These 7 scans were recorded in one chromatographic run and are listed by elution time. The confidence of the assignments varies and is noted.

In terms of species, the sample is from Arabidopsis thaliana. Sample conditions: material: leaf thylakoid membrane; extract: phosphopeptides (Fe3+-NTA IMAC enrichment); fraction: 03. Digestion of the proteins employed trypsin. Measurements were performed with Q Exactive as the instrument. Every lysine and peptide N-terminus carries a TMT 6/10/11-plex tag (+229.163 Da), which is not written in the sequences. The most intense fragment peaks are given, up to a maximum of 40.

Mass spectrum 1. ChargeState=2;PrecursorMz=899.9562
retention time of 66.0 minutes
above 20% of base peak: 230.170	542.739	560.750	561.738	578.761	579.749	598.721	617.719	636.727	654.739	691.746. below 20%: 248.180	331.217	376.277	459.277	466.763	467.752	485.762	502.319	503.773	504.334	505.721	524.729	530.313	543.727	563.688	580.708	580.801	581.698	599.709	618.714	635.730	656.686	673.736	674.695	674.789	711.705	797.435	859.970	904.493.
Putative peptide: TQAPST(ph)PSSEQK (prob. 65%); alternatively TQAPS(ph)TPSSEQK (prob. 25%)
Peaks accounted for (best match):
whole tag 230.170
b2+ 459.277
b3+ 530.313
y6+ 904.493
a3+ 502.319
b6-H3PO4+ 797.435
b1+ 331.217
y2+ 504.334
y1+ 376.277

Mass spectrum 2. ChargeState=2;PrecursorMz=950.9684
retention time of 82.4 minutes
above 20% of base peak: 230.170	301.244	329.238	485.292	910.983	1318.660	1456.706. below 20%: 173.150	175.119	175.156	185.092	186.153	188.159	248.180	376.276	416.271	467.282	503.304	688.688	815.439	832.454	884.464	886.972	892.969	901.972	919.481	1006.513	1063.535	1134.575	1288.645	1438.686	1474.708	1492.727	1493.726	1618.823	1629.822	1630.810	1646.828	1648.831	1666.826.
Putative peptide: VSS(ph)PSAGSSPSVSSSIR (prob. 90%); alternatively VSSPS(ph)AGSSPSVSSSIR (prob. 5%)
Peaks accounted for (best match):
whole tag 230.170
b3-H3PO4+ 485.292
b1+ 329.238
y14+ 1318.660
a1+ 301.244
y1+ 175.119
prec-H3PO4++ 901.972
y11+ 1063.535
y12+ 1134.575
y8+ 832.454
b2+ 416.271
y9+ 919.481
y16-H3PO4+ 1474.708
y10+ 1006.513
b8-H3PO4+ 884.464
internal PS 185.092

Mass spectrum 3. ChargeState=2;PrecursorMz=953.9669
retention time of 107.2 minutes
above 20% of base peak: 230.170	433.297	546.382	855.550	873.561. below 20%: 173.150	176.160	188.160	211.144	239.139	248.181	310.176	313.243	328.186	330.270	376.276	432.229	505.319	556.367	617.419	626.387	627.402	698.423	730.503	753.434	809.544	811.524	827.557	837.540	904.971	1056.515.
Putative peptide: SDS(ph)GINGVDFTEK (prob. 85%)
Peaks accounted for:
whole tag 230.170
y1+ 376.276
b2+ 432.229
y4+ 753.434
prec-H3PO4++ 904.971
b9-H3PO4+ 1056.515
y2+ 505.319

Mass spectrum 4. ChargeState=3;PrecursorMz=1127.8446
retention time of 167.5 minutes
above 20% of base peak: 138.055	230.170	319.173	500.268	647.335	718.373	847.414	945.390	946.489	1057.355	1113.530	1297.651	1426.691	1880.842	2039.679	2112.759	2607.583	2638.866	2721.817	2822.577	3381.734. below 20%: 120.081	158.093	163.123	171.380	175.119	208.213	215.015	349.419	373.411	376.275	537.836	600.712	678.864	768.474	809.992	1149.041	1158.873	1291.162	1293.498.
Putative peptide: SNS(ph)FAEVESQISHDDEALFGNLFSEGSR (prob. 70%); alternatively S(ph)NSFAEVESQISHDDEALFGNLFSEGSR (prob. 20%)
Peaks accounted for (best match):
whole tag 230.170
b6-H3PO4+ 847.414
b6+ 945.390
y13+ 1426.691
y3+ 319.173
b5-H3PO4+ 718.373
y10+ 1113.530
b4-H3PO4+ 647.335
b3-H3PO4+ 500.268
y17+ 1880.842
y12+ 1297.651
b7-H3PO4+ 946.489
y1+ 175.119
Imm-F 120.081
y1-NH3+ 158.093

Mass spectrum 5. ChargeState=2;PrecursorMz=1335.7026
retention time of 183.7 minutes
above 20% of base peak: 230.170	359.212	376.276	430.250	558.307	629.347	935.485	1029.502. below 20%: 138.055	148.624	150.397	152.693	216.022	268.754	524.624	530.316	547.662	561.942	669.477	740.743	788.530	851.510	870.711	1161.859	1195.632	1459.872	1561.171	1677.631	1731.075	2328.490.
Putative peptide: EAQAVADDVFSLFISEEVDK (prob. 90%)
Peaks accounted for:
whole tag 230.170
b3+ 558.307
b4+ 629.347
y1+ 376.276
b1+ 359.212
b2+ 430.250
b8+ 1029.502
y6+ 935.485
y8+ 1195.632
a3+ 530.316

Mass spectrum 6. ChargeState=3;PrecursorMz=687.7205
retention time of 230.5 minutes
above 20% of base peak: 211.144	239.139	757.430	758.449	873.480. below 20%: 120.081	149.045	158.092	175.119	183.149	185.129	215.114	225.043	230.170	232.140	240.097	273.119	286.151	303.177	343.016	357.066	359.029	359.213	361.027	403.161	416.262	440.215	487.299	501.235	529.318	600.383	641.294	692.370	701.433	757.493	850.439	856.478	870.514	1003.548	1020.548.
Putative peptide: ELGIDIVIEGTGVFVDR (prob. 80%); alternatively ELGIDLVIEGTGVFVDR (prob. 5%)
Peaks accounted for (best match):
b5+ 757.430
y1+ 175.119
Imm-F 120.081
b3+ 529.318
y1-NH3+ 158.092
b6+ 870.514
y8+ 850.439
whole tag 230.170
b1+ 359.213
y6+ 692.370
y2-NH3+ 273.119

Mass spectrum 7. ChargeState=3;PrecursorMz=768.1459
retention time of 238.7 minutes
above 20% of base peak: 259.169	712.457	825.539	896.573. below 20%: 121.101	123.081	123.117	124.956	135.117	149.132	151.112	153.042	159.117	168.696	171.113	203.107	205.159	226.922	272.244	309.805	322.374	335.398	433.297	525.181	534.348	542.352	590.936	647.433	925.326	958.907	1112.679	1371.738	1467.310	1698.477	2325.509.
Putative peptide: LAQLGIAFSLIGEIITGK (prob. 90%)
Peaks accounted for:
b5+ 712.457
b6+ 825.539
b7+ 896.573
y3+ 534.348
b3+ 542.352
y2+ 433.297
b9-H2O+ 1112.679
y4+ 647.433